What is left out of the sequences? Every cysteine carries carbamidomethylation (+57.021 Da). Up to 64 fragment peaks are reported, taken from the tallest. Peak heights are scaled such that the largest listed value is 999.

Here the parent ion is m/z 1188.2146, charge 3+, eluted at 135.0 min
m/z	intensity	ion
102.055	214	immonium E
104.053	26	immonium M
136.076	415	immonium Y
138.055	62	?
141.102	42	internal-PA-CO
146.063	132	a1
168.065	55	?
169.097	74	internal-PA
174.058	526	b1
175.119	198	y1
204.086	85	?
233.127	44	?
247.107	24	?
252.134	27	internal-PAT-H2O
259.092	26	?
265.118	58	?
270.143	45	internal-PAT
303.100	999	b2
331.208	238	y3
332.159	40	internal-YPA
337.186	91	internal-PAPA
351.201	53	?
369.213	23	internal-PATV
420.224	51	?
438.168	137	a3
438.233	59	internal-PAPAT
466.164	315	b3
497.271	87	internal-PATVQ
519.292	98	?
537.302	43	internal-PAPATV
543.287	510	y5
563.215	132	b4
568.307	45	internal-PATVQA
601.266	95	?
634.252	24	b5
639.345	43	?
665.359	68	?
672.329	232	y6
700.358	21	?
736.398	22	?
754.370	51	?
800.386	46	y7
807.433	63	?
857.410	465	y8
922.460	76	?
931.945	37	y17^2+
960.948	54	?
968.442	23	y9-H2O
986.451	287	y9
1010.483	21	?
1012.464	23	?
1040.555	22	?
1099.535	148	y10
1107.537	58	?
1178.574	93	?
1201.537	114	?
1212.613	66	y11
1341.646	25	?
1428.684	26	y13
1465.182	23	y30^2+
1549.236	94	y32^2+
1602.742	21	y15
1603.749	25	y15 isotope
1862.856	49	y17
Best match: (ac)-MEYPAPATVQAADGGAAGPYSSSELLEGQEPDGVR
Assignment confidence: 99%
Also possible: -
Theoretical neutral mass: 3561.6206 Da
Error: +0.4 ppm
Matched intensity: 81%
Bonds covered: 17 of 34
Organism: Homo sapiens
Precursor neutral mass: 3561.622 Da
Residues whose order the peaks leave open: P6-G18, P19-Y20, S23-E24, P31-D32, G33-V34

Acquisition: The sample originates from Homo sapiens. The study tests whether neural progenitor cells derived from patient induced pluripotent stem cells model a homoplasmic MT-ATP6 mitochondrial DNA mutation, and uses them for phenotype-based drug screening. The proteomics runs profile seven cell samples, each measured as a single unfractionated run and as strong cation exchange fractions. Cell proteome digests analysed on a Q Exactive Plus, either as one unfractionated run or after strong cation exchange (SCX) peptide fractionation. Experimental condition: method: strong cation exchange fractionation; extract: strong cation exchange peptide fraction; fraction: SCX fraction 2. The protease used was trypsin. Fragmentation used: HCD.